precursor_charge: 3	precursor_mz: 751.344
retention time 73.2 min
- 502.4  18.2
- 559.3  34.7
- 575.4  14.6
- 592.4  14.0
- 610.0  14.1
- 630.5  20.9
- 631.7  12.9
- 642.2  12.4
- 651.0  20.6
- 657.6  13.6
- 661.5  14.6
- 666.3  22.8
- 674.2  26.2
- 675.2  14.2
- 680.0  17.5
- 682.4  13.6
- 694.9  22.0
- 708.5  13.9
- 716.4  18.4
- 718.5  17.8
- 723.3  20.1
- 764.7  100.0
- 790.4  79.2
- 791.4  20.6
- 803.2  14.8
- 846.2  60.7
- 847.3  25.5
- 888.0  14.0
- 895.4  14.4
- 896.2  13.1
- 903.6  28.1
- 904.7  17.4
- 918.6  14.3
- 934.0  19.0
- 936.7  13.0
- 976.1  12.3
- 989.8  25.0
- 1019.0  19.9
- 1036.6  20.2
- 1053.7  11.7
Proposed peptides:
1. QLYDHMIDDSMIC[+57.0215]AGNLQK, firm
Modified residues: carbamidomethylation on C13; Calculated mass: 2251.0072 Da; Bonds covered: 6 of 18; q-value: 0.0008; Protein: Factor VII-activating protease (HABP2, Q14520); Residues: 481-499; Species: Homo sapiens; Neutral mass: 2251.010 Da
Fragment annotation: 502.4 -> y4; 559.3 -> y5; 610.0 -> b10^2 or y11-H2O^2; 630.5 -> y6; 790.4 -> y7; 791.4 -> y7 isotope; 903.6 -> y8; 904.7 -> y8 isotope; 989.8 -> b17^2; 1053.7 -> b18^2 or y18-H2O^2

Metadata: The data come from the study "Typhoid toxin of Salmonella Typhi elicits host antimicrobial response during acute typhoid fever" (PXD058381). Sample origin: Homo sapiens. Plasma immunodepleted of 14 abundant proteins (MARS-14), acetone precipitated, S-Trap trypsin digestion; nanoLC (125 min gradient, C18) on Orbitrap Elite, label-free quantification with MaxQuant. Peptides were generated by digestion with trypsin. These are CID spectra acquired on LTQ Orbitrap Elite. Fragment m/z values are accurate only to about 0.5.